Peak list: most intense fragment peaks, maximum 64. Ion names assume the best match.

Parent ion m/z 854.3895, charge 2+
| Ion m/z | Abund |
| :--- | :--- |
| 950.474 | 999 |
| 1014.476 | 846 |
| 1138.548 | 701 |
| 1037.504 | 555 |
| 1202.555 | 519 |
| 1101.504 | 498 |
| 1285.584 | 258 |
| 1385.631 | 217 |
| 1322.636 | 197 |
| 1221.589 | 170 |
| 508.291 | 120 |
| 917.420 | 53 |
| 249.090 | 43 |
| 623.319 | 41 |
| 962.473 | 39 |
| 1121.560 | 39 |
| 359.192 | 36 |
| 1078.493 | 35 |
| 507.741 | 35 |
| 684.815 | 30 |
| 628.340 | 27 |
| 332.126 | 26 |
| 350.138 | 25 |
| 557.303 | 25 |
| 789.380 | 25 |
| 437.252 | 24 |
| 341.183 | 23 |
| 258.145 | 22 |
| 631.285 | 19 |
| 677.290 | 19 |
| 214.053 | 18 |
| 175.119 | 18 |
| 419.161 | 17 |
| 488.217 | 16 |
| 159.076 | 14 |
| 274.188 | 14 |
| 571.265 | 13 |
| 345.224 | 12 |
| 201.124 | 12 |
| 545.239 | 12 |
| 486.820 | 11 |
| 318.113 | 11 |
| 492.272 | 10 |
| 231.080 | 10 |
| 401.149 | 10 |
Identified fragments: y1 +R (175.119), y2 +V (274.188), y3 +Y (437.252), y4 +A (508.291), y5 +D (623.319), y7 +FM[+15.9949] (917.420), y8 +P (1014.476), y8++ (507.741), y9 +S (1101.504), y10 +T (1202.555), b2 +SA (159.076), b3 +V (258.145), b4 +T (359.192), y8-CH4SO (950.474), y9-CH4SO (1037.504), y10-CH4SO (1138.548), y11-CH4SO (1285.584), b4-H2O (341.183), b5-H2O (488.217), int. TM[+15.9949]T-H2O (332.126), int. TM[+15.9949]T (350.138)
ID: SAVTM[+15.9949]TSPFM[+15.9949]DAYVR, very strong, 99%
Theoretical neutral mass: 1706.7644 Da; Share of listed intensity explained: 83%; Backbone bonds with an ion: 12 of 14; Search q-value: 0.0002; Neutral mass: 1706.764 Da

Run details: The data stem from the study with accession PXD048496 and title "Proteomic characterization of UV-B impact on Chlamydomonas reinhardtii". The sample was prepared from Chlamydomonas reinhardtii. Cells disrupted with glass beads; membrane-enriched pellet solubilized in SDS/Laemmli, stacked in NuPAGE gel, in-gel trypsin digestion; nanoLC-MS/MS on a C18 column with 120-min gradient, Q Exactive HF, label-free. Recorded for this sample: material: cells, membrane-enriched pellet; treatment: UV-B; time: 16 h; medium: High Salt Medium. Protein digestion was performed with trypsin. Which instrument? Q Exactive HF.